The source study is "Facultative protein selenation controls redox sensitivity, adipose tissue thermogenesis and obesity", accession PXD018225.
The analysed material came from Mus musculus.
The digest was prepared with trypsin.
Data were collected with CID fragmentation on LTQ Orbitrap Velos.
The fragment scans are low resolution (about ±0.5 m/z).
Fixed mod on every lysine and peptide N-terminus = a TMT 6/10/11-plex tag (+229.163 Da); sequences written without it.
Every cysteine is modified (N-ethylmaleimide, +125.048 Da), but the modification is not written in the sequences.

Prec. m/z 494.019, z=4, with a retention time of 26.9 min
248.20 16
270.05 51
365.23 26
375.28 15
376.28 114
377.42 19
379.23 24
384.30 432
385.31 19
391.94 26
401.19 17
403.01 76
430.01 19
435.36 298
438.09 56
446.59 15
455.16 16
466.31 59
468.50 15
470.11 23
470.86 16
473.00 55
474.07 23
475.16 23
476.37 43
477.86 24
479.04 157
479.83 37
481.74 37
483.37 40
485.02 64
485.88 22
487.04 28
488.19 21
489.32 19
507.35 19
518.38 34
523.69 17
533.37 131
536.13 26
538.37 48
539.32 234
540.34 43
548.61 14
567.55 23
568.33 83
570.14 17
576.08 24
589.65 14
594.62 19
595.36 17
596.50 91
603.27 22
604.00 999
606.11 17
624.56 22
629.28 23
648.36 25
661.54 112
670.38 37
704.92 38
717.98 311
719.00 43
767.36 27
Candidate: HAGGHGIEFAPMYK
Assignment confidence: firm, 99%
Elemental formula: C85[13C]8H139N21[15N]2O22S; Theoretical neutral mass: 1972.0395 Da; Explained intensity: 64%; Protein match: Discoidin domain-containing receptor 2 (Ddr2, Q62371); Residues the ladder does not order: H1-F9
Fragment assignments: y1 +K at 376.28 | y2 +Y at 539.32 | y3 +M at 670.38 | y4 +P at 767.36 | y4(2+) at 384.30 | b9(2+) at 568.33 | b10(2+) +A at 604.00 | b11(3+) +P at 435.36 | b12(2+) +M at 717.98 | b12(3+) at 479.04 | b13(3+) +Y at 533.37 | y1+i at 377.42 | y2+i at 540.34